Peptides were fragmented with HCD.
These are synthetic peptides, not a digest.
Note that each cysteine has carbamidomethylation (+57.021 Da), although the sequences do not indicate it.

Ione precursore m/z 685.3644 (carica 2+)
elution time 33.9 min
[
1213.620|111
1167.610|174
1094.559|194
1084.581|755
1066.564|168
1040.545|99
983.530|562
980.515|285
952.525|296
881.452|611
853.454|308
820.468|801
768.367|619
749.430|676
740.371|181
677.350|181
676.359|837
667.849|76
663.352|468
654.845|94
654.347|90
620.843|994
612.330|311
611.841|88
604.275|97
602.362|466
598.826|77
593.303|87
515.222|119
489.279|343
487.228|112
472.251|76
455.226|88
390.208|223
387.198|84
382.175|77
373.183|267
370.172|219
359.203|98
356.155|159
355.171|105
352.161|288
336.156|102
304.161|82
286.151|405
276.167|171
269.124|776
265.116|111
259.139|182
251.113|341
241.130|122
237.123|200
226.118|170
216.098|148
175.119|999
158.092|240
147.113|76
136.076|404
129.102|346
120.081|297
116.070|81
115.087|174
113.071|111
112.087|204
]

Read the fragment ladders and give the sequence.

Taking the precursor at m/z 685.3644 with its charge of 2+, we get a neutral mass of 1368.714 Da.

y fragments, read from the C-terminus, starting with one water and one proton (19.018):
y1 175.119: +156.101 = R
y2 276.167: +101.048 = T
y3 390.208: +114.041 = N
y4 489.279: +99.071 = V
y5 602.362: +113.083 = L/I
y6 749.430: +147.068 = F
y7 820.468: +71.038 = A
y8 983.530: +163.062 = Y
y9 1084.581: +101.051 = T
Beyond the last y ion, up to the whole peptide (MH+): 285.14 = a gap (could be E + R, or V + W, in either order)

Start at 1.007 (a proton) and follow the b series from the N-terminus:
b2 286.151: +285.144 = a gap (could be E + R, or V + W, in either order)
b3 387.198: +101.047 = T
b 768.367: +381.169 = residues left unassigned
b 881.452: +113.085 = L/I
b 980.515: +99.063 = V
b 1094.559: +114.044 = N
From: last b ion; to: whole peptide (MH+ - H2O); difference: 257.15 = a gap (could be E + K, or R + T, in either order)

What the steps support is <gap 285.144>TYAFLVNTR; they leave the rest open. L is written for L/I.

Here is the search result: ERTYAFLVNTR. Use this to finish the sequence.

285.144 Da is ER, whose residues add up to 285.144.
Its calculated mass is 1368.715 Da, and the precursor gives 1368.714.

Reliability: confident, 99%
Fragment annotation: {"175.119": "y1+", "276.167": "y2+", "390.208": "y3+", "489.279": "y4+", "602.362": "y5+", "749.430": "y6+", "820.468": "y7+", "983.530": "y8+", "1084.581": "y9+", "620.843": "y10++", "286.151": "b2+", "387.198": "b3+", "768.367": "b6+", "881.452": "b7+", "980.515": "b8+", "1094.559": "b9+", "158.092": "y1-NH3+", "259.139": "y2-NH3+", "373.183": "y3-NH3+", "472.251": "y4-NH3+", "1066.564": "y9-H2O+", "611.841": "y10-H2O++", "612.330": "y10-NH3++", "269.124": "b2-NH3+", "370.172": "b3-NH3+", "604.275": "b5-NH3+", "359.203": "a3+", "740.371": "a6+", "853.454": "a7+", "952.525": "a8+", "676.359": "precursor-H2O++", "216.098": "NT internal", "237.123": "TY-CO internal", "265.116": "TY internal", "336.156": "TYA internal", "382.175": "YAF internal", "112.087": "immonium R-NH3", "120.081": "immonium F", "136.076": "immonium Y"}